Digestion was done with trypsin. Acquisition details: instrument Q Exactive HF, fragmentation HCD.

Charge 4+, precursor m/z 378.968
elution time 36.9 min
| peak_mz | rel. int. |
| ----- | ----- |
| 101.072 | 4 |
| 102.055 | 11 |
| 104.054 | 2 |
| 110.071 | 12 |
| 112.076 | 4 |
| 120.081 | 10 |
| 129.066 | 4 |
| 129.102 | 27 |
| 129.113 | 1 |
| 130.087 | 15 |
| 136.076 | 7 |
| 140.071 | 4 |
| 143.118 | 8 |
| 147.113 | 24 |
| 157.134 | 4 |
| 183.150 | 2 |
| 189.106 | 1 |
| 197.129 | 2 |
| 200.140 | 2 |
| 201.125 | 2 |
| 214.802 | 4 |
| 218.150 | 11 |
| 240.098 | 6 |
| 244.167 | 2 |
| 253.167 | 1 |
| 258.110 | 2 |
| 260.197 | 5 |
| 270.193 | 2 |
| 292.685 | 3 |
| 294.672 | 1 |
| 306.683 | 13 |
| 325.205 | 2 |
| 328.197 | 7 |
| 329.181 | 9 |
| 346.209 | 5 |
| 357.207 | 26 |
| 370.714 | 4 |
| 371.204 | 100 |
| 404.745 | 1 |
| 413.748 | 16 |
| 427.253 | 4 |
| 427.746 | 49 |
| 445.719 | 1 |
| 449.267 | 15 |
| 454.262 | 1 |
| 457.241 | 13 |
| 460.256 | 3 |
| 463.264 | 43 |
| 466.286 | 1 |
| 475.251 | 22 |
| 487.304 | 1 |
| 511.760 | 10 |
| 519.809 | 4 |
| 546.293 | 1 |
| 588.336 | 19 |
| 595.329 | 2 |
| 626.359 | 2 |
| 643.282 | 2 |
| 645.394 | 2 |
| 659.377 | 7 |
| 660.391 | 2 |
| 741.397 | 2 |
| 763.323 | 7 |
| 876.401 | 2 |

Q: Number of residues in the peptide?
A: Length: 13 residues.

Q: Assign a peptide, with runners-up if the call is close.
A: RRVAEELALEQAK
Estimated confidence: near certain

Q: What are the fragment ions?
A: y1 = 147.113 | y2 = 218.150 | y3 = 346.209 | y4 = 475.251 | y5 = 588.336 | y5²⁺ = 294.672 | y6 = 659.377 | b5²⁺ = 306.683 | b6 = 741.397 | b6²⁺ = 371.204 | b7²⁺ = 427.746 | b8²⁺ = 463.264 | b9²⁺ = 519.809 | y1-H2O = 129.102 | y1-NH3 = 130.087 | y2-H2O = 200.140 | y2-NH3 = 201.125 | y3-H2O = 328.197 | y3-NH3 = 329.181 | y4-H2O = 457.241 | b4-NH3 = 466.286 | b5-NH3 = 595.329 | b8-H2O²⁺ = 454.262 | a1 = 129.113 | internal EQ-H2O = 240.098 | internal EQ = 258.110 | internal ELAL = 427.253 | immonium Q = 101.072 | immonium E = 102.055

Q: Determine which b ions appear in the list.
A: b5, b6, b7, b8 and b9.

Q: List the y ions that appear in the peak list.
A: y1, y2, y3, y4, y5 and y6.

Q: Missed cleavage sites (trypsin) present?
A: 2 missed, following R1 and R2.